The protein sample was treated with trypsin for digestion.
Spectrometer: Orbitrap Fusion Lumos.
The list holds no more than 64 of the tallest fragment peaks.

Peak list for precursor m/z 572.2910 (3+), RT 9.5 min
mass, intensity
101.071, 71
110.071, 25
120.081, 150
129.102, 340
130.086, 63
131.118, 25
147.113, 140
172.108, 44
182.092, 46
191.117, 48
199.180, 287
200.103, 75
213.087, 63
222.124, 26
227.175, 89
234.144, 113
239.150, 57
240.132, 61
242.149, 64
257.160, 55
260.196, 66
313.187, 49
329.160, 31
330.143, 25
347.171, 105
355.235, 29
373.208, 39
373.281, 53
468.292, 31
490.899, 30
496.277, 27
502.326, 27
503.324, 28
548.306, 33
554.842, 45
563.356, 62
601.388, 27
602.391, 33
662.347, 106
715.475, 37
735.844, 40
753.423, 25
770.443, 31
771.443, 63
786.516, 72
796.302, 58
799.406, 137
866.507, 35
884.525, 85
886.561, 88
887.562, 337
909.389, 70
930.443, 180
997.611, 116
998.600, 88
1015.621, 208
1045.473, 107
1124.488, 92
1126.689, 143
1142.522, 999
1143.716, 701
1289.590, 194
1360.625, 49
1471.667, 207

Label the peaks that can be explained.
147.113 [y1]; 234.144 [y2]; 548.306 [y5]; 662.347 [y6]; 799.406 [y7]; 930.443 [y8]; 1045.473 [y9]; 1142.522 [y10]; 1289.590 [y11]; 1360.625 [y12]; 227.175 [b2]; 355.235 [b3]; 129.102 [y1-H2O]; 130.086 [y1-NH3]; 1471.667 [y13-NH3]; 735.844 [y13-H2O^2]; 199.180 [a2]; 172.108 [internal QA-CO]; 200.103 [internal QA]; 213.087 [internal PD]; 242.149 [internal LQ]; 313.187 [internal LQA]; 347.171 [internal QAF]; 101.071 [immonium Q]; 110.071 [immonium H]; 120.081 [immonium F]

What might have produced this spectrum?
{"ILQAFPDMHNSNISK": "confident, 99%"}

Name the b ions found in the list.
b2 and b3.